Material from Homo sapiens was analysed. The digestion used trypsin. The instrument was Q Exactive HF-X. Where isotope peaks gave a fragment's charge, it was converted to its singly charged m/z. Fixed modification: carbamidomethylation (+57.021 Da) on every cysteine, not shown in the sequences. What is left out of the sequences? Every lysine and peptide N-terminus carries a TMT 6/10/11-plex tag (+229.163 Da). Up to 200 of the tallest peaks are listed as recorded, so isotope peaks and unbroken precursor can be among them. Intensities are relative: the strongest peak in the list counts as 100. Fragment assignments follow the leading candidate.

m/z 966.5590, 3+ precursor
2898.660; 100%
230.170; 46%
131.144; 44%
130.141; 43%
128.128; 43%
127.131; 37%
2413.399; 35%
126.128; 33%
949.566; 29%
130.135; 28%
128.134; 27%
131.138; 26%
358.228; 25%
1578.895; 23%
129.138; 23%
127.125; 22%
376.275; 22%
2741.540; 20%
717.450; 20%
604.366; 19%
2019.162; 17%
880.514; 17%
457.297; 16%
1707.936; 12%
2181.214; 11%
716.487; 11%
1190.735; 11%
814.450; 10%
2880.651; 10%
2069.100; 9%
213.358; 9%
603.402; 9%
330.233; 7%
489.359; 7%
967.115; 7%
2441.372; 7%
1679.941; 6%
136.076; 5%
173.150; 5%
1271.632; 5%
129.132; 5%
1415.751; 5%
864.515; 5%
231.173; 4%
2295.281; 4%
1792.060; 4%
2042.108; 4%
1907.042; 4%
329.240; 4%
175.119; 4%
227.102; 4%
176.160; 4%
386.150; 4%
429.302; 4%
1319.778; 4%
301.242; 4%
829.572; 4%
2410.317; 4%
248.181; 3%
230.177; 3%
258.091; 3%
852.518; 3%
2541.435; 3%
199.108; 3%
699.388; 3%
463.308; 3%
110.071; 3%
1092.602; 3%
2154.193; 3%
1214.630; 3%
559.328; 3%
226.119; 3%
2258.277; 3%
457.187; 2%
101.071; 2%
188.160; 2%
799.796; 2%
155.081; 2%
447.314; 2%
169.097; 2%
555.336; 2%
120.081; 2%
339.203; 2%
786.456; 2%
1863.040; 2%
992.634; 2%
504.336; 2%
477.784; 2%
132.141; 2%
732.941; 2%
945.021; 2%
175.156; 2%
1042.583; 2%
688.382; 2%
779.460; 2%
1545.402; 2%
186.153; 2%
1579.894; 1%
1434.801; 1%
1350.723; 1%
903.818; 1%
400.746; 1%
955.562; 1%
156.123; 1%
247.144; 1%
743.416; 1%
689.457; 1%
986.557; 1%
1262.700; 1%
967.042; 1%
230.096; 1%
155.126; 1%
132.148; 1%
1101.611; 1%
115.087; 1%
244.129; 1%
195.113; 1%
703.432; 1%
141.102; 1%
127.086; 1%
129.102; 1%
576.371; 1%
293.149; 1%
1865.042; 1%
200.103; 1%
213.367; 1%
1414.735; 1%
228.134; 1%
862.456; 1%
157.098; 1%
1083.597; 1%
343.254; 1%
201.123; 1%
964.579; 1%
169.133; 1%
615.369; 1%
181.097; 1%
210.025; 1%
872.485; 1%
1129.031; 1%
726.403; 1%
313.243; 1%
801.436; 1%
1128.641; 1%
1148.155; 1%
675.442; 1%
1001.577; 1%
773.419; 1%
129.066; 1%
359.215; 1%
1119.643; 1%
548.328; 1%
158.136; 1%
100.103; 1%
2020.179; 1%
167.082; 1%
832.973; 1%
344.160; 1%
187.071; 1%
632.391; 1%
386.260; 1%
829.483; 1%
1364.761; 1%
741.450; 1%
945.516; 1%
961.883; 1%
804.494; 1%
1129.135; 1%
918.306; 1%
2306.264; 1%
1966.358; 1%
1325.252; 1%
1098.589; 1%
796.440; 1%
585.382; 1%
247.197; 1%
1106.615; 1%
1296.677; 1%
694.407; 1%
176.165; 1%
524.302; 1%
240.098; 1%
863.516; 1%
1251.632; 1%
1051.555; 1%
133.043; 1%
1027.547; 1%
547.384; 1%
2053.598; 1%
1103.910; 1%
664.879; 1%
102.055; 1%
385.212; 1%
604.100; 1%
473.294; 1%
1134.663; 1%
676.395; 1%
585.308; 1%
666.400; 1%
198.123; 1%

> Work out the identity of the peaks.
376.275 y1+, 489.359 y2+, 603.402 y3+, 716.487 y4+, 829.572 y5+, 992.634 y6+, 1190.735 y8+, 1319.778 y9+, 1434.801 y10+, 1792.060 y11+, 2181.214 y14+, 2441.372 y16+, 358.228 b1+, 457.297 b2+, 604.366 b3+, 717.450 b4+, 880.514 b5+, 1106.615 b7+, 1578.895 b9+, 1707.936 b10+, 2069.100 b13+, 2295.281 b15+, 330.233 a1+, 429.302 a2+, 576.371 a3+, 689.457 a4+, 852.518 a5+, 1679.941 a10+, 699.388 internal PEKD, 101.071 Imm-Q, 102.055 Imm-E, 120.081 Imm-F, 136.076 Imm-Y, 230.170 intact tag, 126.128 reporter, 127.125 reporter, 127.131 reporter, 128.128 reporter, 128.134 reporter, 129.132 reporter, 129.138 reporter, 130.135 reporter, 130.141 reporter, 131.138 reporter, 131.144 reporter, 132.141 reporter iso1, 132.148 reporter iso1, 231.173 intact tag iso1, 1579.894 b9+ iso1

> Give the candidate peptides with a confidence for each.
QVFLYPEKDEPTYILNIK
Confidence in the match: very high

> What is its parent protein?
Apolipoprotein B-100 (APOB, P04114), residues 140 to 157.

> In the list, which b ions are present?
b1, b2, b3, b4, b5, b7, b9, b10, b13 and b15.